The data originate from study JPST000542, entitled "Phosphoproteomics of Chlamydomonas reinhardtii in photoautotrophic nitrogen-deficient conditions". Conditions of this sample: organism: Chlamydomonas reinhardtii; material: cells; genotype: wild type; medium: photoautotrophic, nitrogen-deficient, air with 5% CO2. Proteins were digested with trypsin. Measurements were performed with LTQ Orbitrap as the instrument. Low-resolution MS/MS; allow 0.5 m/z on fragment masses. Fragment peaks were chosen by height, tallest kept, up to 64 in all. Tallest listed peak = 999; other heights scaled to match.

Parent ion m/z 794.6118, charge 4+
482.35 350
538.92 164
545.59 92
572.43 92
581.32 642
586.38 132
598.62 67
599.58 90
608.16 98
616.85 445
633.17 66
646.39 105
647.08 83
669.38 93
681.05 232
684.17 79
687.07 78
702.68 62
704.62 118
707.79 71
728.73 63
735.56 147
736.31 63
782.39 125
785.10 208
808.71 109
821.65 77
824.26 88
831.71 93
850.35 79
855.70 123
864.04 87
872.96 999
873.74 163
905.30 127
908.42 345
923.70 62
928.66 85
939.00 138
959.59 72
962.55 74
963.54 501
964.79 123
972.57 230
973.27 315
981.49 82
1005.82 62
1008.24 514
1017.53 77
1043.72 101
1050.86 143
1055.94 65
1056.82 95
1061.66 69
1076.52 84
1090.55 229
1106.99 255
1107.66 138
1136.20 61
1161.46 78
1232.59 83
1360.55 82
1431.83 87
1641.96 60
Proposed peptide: [Acetyl]-ADHM[Oxidation]SSAFGQAAQAPLGGTGADLPLS[Phospho]PQWR - high
Mods: acetylation on the N-terminus, oxidation on M4 and phosphorylation on S26
Elemental formula: C134H204N39O47PS
Theoretical neutral mass: 3174.4230 Da
Precursor mass error: -1.5 ppm
Backbone bonds with an ion: 13 of 29
Precursor neutral mass: 3174.418 Da
Order not fixed by the main ion series: A1-S6, A7-F8, P15-L16, G18-D22, P24-S26, P27-R30
Peak assignments: 872.96: y16 2+ | 581.32: b11 2+ | 1008.24: y19 2+ | 963.54: y7 | 616.85: b12 2+ | 908.42: y17 2+ | 1106.99: b23 2+ | 681.05: b13 2+ | 972.57: y18 2+ | 1090.55: b10 | 538.92: y8 2+ | 1050.86: b22 2+ | 586.38: y4 | 905.30: b8 | 1043.72: y20 2+ | 669.38: b6-H2O | 824.26: y16-H3PO4 2+ or y15 2+ | 1431.83: b14 | 1076.52: y8 | 1232.59: b12 | 1360.55: b13 | 850.35: b17 2+ | 1161.46: b11 | 687.07: b6 | 821.65: b16 2+ | 962.55: b9 | 923.70: y18-H3PO4 2+ | 1136.20: y22 2+ | 1641.96: b16